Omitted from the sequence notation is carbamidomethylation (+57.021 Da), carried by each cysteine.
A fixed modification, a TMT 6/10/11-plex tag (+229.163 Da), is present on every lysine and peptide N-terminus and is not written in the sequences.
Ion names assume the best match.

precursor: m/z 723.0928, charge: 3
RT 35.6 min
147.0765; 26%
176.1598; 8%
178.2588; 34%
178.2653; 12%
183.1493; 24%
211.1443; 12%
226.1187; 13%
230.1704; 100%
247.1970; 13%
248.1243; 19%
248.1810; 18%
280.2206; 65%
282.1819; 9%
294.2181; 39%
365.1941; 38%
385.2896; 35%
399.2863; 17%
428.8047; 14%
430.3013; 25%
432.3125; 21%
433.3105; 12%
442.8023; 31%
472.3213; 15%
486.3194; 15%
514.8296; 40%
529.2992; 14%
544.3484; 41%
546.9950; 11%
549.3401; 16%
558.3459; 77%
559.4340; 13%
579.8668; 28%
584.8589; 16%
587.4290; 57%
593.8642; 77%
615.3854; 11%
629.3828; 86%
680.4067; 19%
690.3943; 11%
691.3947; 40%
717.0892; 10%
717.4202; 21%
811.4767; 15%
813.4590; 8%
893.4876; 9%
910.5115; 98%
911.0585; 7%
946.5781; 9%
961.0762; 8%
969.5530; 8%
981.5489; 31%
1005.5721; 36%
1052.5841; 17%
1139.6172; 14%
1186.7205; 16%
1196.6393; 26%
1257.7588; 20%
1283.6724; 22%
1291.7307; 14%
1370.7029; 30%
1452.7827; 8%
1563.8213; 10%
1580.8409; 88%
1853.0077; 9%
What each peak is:
y1 +Q	147.0765
y2 +T	248.1243
y5 +PIA	529.2992
y7 +QR	813.4590
y8 +P	910.5115
y9 +A	981.5489
y10 +A	1052.5841
y11 +S	1139.6172
y12 +G	1196.6393
y13 +S	1283.6724
y14 +S	1370.7029
y16 +PL	1580.8409
b1 +K	587.4290
b1 2+	294.2181
b3 2+ +PL	399.2863
b4 2+ +S	442.8023
b5 2+ +S	486.3194
b6 2+ +G	514.8296
b7 2+ +S	558.3459
b8 +A	1186.7205
b8 2+	593.8642
b9 +A	1257.7588
b9 2+	629.3828
y8-NH3	893.4876
y16-NH3	1563.8213
b7-H2O 2+	549.3401
b8-H2O 2+	584.8589
b12-NH3 2+	811.4767
a1	559.4340
prec-H2O 3+	717.0892
prec-NH3 3+	717.4202
int(PL-CO)	183.1493
int(PL)	211.1443
int(PQ)	226.1187
int(PIA)	282.1819
whole tag	230.1704
Match: KPLSSGSAAPQRPIATQ [firm]
Modified residues: only the fixed ones | Formula: C89[13C]8H165N25[15N]2O28 | Monoisotopic mass: 2166.2526 Da | Mass error: +1.8 ppm | Matched intensity: 67% | Bonds covered: 12 of 16 | Specificity: one end was not made by the enzyme | Order not shown by the fragments: P2-L3, Q11-R12, P13-A15

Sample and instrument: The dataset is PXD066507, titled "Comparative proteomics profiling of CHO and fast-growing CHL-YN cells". Sample species: Cricetulus griseus. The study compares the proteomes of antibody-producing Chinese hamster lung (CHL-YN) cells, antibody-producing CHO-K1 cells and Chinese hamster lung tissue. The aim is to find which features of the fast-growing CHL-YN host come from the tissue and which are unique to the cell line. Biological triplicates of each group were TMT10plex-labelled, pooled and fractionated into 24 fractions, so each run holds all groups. Sample conditions: tmt channels: CHO-K1-IgG cells, CHL-YN-IgG cells, lung tissue (triplicates); fraction: 24. The proteins had been digested by trypsin. MS2 spectra: HCD, acquired on Orbitrap Fusion Lumos.